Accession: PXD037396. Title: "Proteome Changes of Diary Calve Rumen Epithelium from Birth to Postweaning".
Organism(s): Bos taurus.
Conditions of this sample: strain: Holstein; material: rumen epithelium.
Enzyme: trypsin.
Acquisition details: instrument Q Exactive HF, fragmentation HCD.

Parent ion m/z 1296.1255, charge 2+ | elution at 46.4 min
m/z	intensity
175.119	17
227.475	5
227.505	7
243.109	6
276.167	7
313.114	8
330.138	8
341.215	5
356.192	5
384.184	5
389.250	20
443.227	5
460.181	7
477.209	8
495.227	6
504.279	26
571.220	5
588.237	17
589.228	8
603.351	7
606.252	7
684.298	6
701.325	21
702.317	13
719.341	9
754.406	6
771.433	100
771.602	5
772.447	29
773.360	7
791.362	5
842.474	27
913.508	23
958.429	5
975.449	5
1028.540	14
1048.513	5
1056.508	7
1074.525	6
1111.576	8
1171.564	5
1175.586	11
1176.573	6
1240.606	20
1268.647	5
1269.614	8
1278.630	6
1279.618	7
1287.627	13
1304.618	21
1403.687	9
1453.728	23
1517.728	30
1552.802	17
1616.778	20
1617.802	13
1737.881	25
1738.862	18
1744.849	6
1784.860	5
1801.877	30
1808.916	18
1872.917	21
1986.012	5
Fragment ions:
m/z 175.119: y1 +R
m/z 276.167: y2 +T
m/z 389.250: y3 +L
m/z 504.279: y4 +D
m/z 603.351: y5 +V
m/z 771.433: y7 +PA
m/z 842.474: y8 +A
m/z 913.508: y9 +A
m/z 1028.540: y10 +D
m/z 1175.586: y11 +M(ox)
m/z 1304.618: y12 +E
m/z 1403.687: y13 +V
m/z 1517.728: y14 +N
m/z 1616.778: y15 +V
m/z 1744.849: y16 +Q
m/z 1801.877: y17 +G
m/z 1872.917: y18 +A
m/z 1986.012: y19 +L
m/z 606.252: b5
m/z 719.341: b6 +L
m/z 975.449: b9 +AGQ
m/z 1074.525: b10 +V
m/z 1287.627: b12 +NV
m/z 754.406: y7-17
m/z 1111.576: y11-64
m/z 1453.728: y14-64
m/z 1552.802: y15-64
m/z 1737.881: y17-64
m/z 1784.860: y17-17
m/z 1808.916: y18-64
m/z 1048.513: y20-18^2
m/z 460.181: b4-18
m/z 588.237: b5-18
m/z 589.228: b5-17
m/z 701.325: b6-18
m/z 702.317: b6-17
m/z 958.429: b9-17
m/z 1056.508: b10-18
m/z 1269.614: b12-18
m/z 243.109: NQ internal
m/z 330.138: SNQ internal
m/z 356.192: NQL internal
m/z 443.227: SNQL internal
m/z 477.209: FSNQ internal
Ranking: {"EFSNQLAGQVNVEM(ox)DAAPAVDLTR": "99%"}
Theoretical neutral mass: 2590.2333 Da; Explained intensity: 79%; Bond coverage: 18 of 23; From protein: KRT15 protein (KRT15, Q17QL7); Organism: Bos taurus; Residues the ladder does not order: E1-Q5, P18-A19